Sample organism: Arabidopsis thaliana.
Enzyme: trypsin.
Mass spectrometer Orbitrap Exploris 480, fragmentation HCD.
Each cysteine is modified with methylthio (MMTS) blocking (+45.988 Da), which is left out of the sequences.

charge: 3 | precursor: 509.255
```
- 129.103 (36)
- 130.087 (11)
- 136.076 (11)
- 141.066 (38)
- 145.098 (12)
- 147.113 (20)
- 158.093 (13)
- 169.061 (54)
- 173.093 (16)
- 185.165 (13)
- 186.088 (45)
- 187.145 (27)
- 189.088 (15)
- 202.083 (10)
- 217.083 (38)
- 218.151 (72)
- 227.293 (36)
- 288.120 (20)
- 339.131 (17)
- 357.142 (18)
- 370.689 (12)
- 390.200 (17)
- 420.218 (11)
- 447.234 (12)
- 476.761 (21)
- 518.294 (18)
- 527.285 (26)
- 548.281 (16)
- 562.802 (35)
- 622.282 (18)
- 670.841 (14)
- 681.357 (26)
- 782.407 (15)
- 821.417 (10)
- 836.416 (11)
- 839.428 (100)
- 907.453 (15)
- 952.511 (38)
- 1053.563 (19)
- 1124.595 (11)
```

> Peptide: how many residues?
Residues: 15.

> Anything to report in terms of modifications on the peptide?
No, nothing to report.

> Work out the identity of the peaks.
[(147.113, "y1"), (218.151, "y2"), (390.200, "y4"), (518.294, "y5"), (681.357, "y6"), (782.407, "y7"), (839.428, "y8"), (420.218, "y8++"), (952.511, "y9"), (476.761, "y9++"), (1053.563, "y10"), (527.285, "y10++"), (1124.595, "y11"), (562.802, "y11++"), (670.841, "y13++"), (186.088, "b2"), (129.103, "y1-H2O"), (130.087, "y1-NH3"), (821.417, "y8-H2O"), (169.061, "b2-NH3"), (158.093, "a2"), (145.098, "internal AT-CO"), (173.093, "internal AT"), (189.088, "internal SE-CO"), (202.083, "internal NS"), (217.083, "internal SE"), (288.120, "internal SEA"), (136.076, "Imm-Y")]

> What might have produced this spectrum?
ANSEATLGTYKGDAK
Reliability: near certain

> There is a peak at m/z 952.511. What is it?
Ion: y9. m/z: 952.511. Corresponds to the last 9 residues (LGTYKGDAK), charge 1+.

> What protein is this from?
Fructose-bisphosphate aldolase 8, cytosolic (FBA8, Q9LF98), residues 328 to 342; number of other genes with the same peptide: 3.

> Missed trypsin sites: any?
The chain stayed uncut after K11, which makes 1.